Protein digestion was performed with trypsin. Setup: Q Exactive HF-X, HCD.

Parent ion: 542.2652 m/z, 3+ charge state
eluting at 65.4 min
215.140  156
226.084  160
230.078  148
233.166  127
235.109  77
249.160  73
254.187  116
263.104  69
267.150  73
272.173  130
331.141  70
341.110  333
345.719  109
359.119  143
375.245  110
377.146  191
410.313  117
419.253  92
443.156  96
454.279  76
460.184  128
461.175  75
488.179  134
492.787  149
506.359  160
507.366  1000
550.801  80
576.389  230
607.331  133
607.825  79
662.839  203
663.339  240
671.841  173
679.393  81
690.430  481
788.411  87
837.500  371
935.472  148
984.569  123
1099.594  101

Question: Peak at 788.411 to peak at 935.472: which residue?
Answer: The separation is 147.061, consistent with phenylalanine (F) at residue mass 147.068.

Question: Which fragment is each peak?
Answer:
* 410.313 = y3 +PR[Label:13C(6)]K[Label:2H(4)]
* 507.366 = y4 +P
* 254.187 = y4^2
* 788.411 = y6 +NS[Phospho]
* 935.472 = y7 +F
* 576.389 = y5-H3PO4
* 690.430 = y6-H3PO4
* 345.719 = y6-H3PO4^2
* 837.500 = y7-H3PO4
* 419.253 = y7-H3PO4^2
* 984.569 = y8-H3PO4
* 492.787 = y8-H3PO4^2
* 1099.594 = y9-H3PO4
* 607.331 = y10-H3PO4^2
* 671.841 = y11-H3PO4^2
* 230.078 = internal ND
* 235.109 = internal DF-CO
* 263.104 = internal DF
* 341.110 = internal END-H2O
* 359.119 = internal END
* 377.146 = internal NDF

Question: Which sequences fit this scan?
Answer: ALENDFFNS[Phospho]PPR[Label:13C(6)]K[Label:2H(4)] [0.99]

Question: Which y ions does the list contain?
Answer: y3, y4, y6 and y7.

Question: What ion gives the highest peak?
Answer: m/z 507.366 = y4; the last 4 residues (PPRK), charge 1+.

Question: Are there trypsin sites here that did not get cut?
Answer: The peptide contains none.